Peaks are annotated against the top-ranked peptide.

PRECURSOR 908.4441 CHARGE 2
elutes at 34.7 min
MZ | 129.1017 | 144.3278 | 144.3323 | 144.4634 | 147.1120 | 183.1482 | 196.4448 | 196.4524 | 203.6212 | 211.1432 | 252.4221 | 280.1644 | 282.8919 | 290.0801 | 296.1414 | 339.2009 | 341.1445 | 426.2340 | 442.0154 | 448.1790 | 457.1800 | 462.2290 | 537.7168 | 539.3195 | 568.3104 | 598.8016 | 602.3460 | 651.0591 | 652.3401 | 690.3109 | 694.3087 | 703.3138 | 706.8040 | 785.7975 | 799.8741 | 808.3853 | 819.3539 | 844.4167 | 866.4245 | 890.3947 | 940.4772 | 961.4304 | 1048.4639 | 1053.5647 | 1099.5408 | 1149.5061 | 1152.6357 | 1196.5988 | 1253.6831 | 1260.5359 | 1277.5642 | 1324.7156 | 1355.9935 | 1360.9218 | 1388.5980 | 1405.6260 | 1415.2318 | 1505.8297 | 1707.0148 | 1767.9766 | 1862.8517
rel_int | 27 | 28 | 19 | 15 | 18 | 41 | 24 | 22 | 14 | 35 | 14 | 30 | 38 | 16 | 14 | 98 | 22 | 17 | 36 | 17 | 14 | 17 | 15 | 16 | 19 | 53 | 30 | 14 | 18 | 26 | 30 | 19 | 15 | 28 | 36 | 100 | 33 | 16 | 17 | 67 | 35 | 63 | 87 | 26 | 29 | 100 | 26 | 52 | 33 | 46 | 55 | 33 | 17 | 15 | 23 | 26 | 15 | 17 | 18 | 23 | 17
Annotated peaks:
- 147.1120: y1
- 462.2290: y4
- 690.3109: y6
- 819.3539: y7
- 890.3947: y8
- 961.4304: y9
- 1048.4639: y10
- 1149.5061: y11
- 1277.5642: y12
- 1405.6260: y13
- 703.3138: y13++
- 808.3853: y15++
- 539.3195: b5
- 129.1017: y1-H2O
- 1260.5359: y12-NH3
- 1388.5980: y13-NH3
- 694.3087: y13-H2O++
- 799.8741: y15-NH3++
- 280.1644: b3-H2O
- 183.1482: PL-CO internal
- 211.1432: PL internal
- 339.2009: PLQ internal
- 426.2340: SPLQ internal
- 568.3104: PLQQT internal
Peptide call: LSPLQQTSAAENNSNNK [high]
Mods: none
Formula: C73H122N24O30
Share of listed intensity explained: 55%
Bonds covered: 11 of 16
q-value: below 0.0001
Species: Sparus aurata

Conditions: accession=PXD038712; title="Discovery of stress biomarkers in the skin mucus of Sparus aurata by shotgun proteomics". The sample under study is from Sparus aurata. Experimental condition: material: skin mucus; treatment: repeated net-handling. Protein digestion was performed with trypsin. Measured on Q Exactive.